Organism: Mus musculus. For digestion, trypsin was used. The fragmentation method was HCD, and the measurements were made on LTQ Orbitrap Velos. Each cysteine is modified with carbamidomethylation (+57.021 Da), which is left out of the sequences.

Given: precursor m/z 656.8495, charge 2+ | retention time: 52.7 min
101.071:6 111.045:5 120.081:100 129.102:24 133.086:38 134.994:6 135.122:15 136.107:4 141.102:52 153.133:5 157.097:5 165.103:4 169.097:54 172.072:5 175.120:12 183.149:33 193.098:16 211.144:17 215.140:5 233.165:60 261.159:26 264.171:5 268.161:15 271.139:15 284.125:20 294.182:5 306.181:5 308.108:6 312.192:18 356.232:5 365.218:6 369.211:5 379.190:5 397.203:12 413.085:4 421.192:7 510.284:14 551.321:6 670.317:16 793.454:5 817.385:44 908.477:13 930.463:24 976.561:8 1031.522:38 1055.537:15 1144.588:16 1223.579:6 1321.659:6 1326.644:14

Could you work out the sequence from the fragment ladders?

Neutral precursor mass: 1311.684 Da, from m/z 656.8495 at charge 2+.

y ladder from the C-terminus, baseline water + proton = 19.018:
y1 153.133: +134.115 = K(+6.02)
y2 268.161: +115.028 = D
y3 397.203: +129.042 = E
y4 510.284: +113.081 = L/I
y5 670.317: +160.033 = C(+57.02)
y6 817.385: +147.068 = F
y7 930.463: +113.078 = L/I
y8 1031.522: +101.059 = T
y9 1144.588: +113.066 = L/I
Spacing between the final y ion and MH+: 168.10 = possibly A + P (order not shown)

That gives (168.10 Da)LTLFCLEDK[Label:13C(6)]; these steps do not settle the rest. Leu and Ile weigh the same, so both are written L.

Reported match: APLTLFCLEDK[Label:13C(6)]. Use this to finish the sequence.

168.10 = AP (calculated 168.090)
Whole peptide: calculated 1311.684 Da, measured 1311.684.

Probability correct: 99%
Fragment matches: 120.081 -> immonium F; 233.165 -> internal LF-CO; 169.097 -> b2; 141.102 -> a2; 817.385 -> y6; 1031.522 -> y8; 183.149 -> internal PL-CO; 261.159 -> internal LF; 930.463 -> y7; 312.192 -> internal PLT; 211.144 -> internal PL; 1144.588 -> y9; 670.317 -> y5; 268.161 -> y2; 135.122 -> y1-H2O; 510.284 -> y4; 397.203 -> y3; 421.192 -> internal LFC; 308.108 -> internal FC; 365.218 -> b4-H2O; 153.133 -> y1; 294.182 -> internal PLT-H2O; 379.190 -> y3-H2O; 215.140 -> internal LT; 264.171 -> b3-H2O; 136.107 -> y1-NH3